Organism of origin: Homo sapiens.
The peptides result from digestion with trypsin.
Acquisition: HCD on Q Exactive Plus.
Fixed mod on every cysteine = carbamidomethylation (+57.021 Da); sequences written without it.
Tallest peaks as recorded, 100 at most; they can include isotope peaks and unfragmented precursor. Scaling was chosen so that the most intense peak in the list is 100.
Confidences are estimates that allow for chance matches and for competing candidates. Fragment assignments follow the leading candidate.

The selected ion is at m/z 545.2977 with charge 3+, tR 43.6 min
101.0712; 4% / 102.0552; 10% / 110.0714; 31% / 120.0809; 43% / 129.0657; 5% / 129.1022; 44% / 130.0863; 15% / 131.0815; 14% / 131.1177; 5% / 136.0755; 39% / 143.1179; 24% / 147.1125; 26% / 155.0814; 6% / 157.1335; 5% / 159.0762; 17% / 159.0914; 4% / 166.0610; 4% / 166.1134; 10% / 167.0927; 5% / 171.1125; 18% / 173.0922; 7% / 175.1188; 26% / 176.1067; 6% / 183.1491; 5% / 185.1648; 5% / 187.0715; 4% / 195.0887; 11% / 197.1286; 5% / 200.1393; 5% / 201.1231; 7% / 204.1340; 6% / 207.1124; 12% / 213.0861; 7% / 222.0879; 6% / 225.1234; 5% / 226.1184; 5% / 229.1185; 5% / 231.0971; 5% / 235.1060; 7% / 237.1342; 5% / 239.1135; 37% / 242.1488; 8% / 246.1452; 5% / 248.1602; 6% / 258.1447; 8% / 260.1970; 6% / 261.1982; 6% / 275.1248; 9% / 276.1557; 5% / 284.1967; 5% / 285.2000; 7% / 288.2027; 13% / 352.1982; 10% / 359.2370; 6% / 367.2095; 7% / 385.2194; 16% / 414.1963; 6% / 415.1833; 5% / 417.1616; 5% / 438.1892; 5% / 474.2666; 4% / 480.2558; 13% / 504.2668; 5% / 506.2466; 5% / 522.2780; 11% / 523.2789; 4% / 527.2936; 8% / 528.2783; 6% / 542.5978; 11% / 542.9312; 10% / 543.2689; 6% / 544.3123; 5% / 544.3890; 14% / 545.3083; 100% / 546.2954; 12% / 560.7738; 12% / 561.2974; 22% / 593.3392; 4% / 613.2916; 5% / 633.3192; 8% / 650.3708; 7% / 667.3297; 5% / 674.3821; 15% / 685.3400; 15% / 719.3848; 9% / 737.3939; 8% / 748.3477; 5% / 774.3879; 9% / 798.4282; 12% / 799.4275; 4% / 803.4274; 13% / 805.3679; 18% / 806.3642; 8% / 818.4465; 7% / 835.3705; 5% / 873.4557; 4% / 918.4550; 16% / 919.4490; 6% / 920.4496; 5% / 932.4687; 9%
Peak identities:
- imm(Q), 101.07
- imm(H), 110.07
- y_1-H2O, 129.10
- y_1-NH3, 130.09
- imm(Y), 136.08
- y_1, 147.11
- b_2, 239.11
- y_2, 248.16
- int(LGS), 258.14
- b_3, 352.20
- y_3-H2O, 367.21
- y_3, 385.22
- int(YHH), 438.19
- b_4, 480.26
- y_4-H2O, 504.27
- y_4, 522.28
- y_4+i, 523.28
- b_5, 593.34
- y_5-H2O, 667.33
- y_5, 685.34
- b_7-H2O, 719.38
- b_7, 737.39
- y_6, 798.43
- y_6+i, 799.43
- b_8-H2O, 818.45
Best match: THLQLGSVLYHHTK, 99%
Modifications: none; Mass error: -1.4 ppm; Share of listed intensity explained: 32%; Bond coverage: 11 of 13; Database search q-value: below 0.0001; Measured neutral mass: 1632.871 Da; Order taken from the database: T1-H2, G6-S7